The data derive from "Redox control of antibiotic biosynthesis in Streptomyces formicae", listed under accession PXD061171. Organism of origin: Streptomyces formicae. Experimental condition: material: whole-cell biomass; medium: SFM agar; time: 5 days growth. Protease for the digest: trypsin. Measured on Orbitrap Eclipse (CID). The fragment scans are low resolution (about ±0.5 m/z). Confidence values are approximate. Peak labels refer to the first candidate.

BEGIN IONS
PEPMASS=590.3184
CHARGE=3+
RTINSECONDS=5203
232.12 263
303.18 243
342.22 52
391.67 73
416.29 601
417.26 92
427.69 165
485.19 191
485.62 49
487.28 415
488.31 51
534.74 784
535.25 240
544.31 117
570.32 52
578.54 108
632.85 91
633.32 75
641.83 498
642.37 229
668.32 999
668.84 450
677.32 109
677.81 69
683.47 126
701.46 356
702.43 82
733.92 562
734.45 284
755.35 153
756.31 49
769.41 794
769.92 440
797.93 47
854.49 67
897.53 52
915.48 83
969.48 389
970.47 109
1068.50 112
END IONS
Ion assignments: y2 at 232.12 | y3 at 303.18 | y7-H2O++ at 342.22 | y8-H2O++ at 391.67 | y4 at 416.29 | y4 iso1 at 417.26 | b5++ at 427.69 | b6++ at 485.19 | y5 at 487.28 | y5 iso1 at 488.31 | b7++ at 534.74 | y6-H2O at 570.32 | b9-H2O++ at 632.85 | b9++ at 641.83 | b10-H2O++ at 668.32 | b10++ at 677.32 | y7-H2O at 683.47 | y7 at 701.46 | y7 iso1 at 702.43 | b11++ at 733.92 | b4 at 755.35 | b4 iso1 at 756.31 | b12++ at 769.41 | b13++ at 797.93 | b5 at 854.49 | y9-H2O at 897.53 | y9 at 915.48 | b6 at 969.48 | b6 iso1 at 970.47 | b7 at 1068.50
Best match: (tmtpro)-GYDDVDVLTAIAGR (confidence 99%)
Elemental formula: C71[13C]7H126N18[15N]2O26
Theoretical neutral mass: 1767.9328 Da
Precursor error: +0.3 ppm
Share of listed intensity explained: 79%
Backbone bonds with an ion: 9 of 13
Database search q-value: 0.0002